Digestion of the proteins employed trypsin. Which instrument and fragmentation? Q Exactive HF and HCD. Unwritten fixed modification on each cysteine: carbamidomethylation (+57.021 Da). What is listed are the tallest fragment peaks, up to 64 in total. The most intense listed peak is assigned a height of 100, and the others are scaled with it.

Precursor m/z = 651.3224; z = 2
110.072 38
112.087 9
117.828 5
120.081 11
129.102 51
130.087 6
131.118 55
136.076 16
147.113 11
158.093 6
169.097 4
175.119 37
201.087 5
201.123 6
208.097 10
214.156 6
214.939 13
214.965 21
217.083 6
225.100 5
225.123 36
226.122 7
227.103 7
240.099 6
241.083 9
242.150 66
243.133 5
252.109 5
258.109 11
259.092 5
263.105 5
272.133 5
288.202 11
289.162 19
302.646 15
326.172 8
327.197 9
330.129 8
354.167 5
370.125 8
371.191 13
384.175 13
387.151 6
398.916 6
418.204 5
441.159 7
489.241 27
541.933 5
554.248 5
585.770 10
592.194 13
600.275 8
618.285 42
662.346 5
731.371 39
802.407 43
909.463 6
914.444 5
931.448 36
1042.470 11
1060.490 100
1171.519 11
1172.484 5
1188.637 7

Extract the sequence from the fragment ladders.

The 2+ precursor at m/z 651.3224 corresponds to a neutral mass of 1300.630 Da.

From the C-terminus, the y series, with water plus one proton (19.018) as its origin:
y1 175.119: +156.101 = R
y2 289.162: +114.043 = N
y3 418.204: +129.042 = E
y4 489.241: +71.037 = A
y5 618.285: +129.044 = E
y6 731.371: +113.086 = L/I
y7 802.407: +71.036 = A
y8 931.448: +129.041 = E
y9 1060.490: +129.042 = E
Subtract the last y ion from the whole peptide (MH+): 241.15 = a gap, perhaps L/I + Q

b ladder, starting at 1.007 for a proton, read from the N-terminus:
b2 242.150: +241.143 = a gap, perhaps L/I + Q
b3 371.191: +129.041 = E

Sequence with mass gaps: [241.143]EEALEAENR. Read L as L or I.

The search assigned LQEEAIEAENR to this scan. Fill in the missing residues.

241.143: LQ, 241.143 by calculation
Calculated mass 1300.626 Da; observed 1300.630 Da.

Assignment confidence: 99%
Identified fragments:
  175.119 y1 +R
  289.162 y2 +N
  418.204 y3 +E
  489.241 y4 +A
  618.285 y5 +E
  731.371 y6 +I
  802.407 y7 +A
  931.448 y8 +E
  1060.490 y9 +E
  242.150 b2 +LQ
  371.191 b3 +E
  158.093 y1-17
  272.133 y2-17
  600.275 y5-18
  1171.519 y10-17
  585.770 y10-18^2+
  225.123 b2-17
  354.167 b3-17
  554.248 b5-17
  214.156 a2
  201.087 internal EA
  240.099 internal QE-18
  241.083 internal EE-18
  243.133 internal IE
  258.109 internal QE
  259.092 internal EE
  330.129 internal EEA
  387.151 internal QEE
  112.087 imm(R-17)